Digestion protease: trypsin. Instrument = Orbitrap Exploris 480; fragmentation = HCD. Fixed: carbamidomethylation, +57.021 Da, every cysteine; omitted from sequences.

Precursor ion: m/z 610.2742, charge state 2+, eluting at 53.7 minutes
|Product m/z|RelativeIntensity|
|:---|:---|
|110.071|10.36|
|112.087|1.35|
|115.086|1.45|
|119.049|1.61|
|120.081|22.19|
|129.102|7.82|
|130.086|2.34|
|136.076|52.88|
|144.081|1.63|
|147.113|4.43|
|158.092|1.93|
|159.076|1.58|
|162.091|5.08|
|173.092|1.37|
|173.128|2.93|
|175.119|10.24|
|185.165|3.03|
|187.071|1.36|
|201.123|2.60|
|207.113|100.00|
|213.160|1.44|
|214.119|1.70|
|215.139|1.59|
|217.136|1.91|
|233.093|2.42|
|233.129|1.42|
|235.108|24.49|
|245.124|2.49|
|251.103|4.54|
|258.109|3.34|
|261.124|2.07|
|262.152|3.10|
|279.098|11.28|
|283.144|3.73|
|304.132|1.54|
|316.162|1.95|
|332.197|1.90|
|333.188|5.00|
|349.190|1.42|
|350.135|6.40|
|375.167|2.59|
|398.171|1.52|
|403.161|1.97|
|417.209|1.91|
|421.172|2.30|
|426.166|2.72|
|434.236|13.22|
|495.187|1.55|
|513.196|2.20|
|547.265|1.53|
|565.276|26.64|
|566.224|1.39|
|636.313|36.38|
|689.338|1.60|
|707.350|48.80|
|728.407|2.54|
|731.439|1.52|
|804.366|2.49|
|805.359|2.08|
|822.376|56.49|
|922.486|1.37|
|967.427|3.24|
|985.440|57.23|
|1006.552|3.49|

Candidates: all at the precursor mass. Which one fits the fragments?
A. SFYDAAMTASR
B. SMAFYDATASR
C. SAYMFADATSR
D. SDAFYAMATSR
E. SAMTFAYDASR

Option A.

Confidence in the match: 0.99
Fragment ions: 207.113 [a2], 985.440 [y9], 822.376 [y8], 136.076 [immonium Y], 707.350 [y7], 636.313 [y6], 565.276 [y5], 235.108 [b2], 120.081 [immonium F], 434.236 [y4], 279.098 [internal YD], 175.119 [y1], 350.135 [internal YDA], 333.188 [y3], 251.103 [internal YD-CO], 283.144 [y5(2+)], 258.109 [internal DAA], 967.427 [y9-H2O], 262.152 [y2], 426.166 [internal FYD], 375.167 [internal AAMT], 245.124 [y2-NH3], 804.366 [y8-H2O], 421.172 [internal YDAA], 513.196 [b4], 316.162 [y3-NH3], 158.092 [y1-NH3], 417.209 [y4-NH3], 689.338 [y7-H2O], 159.076 [internal AS], 495.187 [b4-H2O], 304.132 [internal AMT], 547.265 [y5-H2O], 398.171 [b3], 566.224 [b5-H2O], 173.092 [internal TA], 187.071 [internal DA], 112.087 [immonium R-NH3]